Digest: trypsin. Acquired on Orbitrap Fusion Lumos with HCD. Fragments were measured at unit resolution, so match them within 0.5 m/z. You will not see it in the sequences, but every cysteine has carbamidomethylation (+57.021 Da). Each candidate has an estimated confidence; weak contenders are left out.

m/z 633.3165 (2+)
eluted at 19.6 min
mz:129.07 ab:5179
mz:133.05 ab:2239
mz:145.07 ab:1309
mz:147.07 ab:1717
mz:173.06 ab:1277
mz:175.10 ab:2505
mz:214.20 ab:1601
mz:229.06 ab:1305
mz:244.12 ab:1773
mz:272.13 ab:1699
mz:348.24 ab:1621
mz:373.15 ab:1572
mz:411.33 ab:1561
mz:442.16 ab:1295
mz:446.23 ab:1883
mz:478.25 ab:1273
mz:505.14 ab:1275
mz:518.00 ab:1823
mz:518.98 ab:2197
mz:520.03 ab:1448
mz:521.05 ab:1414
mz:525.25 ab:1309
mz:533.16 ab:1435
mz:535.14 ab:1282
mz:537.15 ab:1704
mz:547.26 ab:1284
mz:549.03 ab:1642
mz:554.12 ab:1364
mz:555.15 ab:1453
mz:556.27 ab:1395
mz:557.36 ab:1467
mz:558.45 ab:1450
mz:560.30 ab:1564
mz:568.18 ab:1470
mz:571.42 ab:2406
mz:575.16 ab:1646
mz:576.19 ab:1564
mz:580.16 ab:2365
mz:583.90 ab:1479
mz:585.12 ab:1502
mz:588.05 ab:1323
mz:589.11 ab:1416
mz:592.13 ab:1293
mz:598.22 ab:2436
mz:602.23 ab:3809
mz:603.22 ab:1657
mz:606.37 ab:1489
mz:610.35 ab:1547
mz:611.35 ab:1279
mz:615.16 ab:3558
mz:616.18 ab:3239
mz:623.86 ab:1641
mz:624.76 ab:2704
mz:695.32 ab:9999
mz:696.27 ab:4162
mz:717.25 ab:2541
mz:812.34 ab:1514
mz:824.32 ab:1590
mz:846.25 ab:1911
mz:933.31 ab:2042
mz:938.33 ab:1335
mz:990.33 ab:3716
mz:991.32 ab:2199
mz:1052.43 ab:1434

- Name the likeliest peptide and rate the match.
  VNNNEPPQTPR
Conf.: 99%

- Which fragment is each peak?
  y6+ 695.32
y6+ iso1 696.27
y1+ 175.10
y5+ 598.22
y2+ 272.13
y6++ 348.24
b2+ 214.20
y7+ 824.32
y3+ 373.15
y10++ 583.90
y9+ 1052.43
y8+ 938.33
b4+ 442.16

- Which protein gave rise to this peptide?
  Uncharacterized protein (A0A913WRU1), residues 97 to 107 (not unique: other genes encoding it, 1).

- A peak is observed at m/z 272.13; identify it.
  For m/z 272.13, the assignment is y2+: the last 2 residues (PR), charge 1+.

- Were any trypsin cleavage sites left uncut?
  Zero missed sites.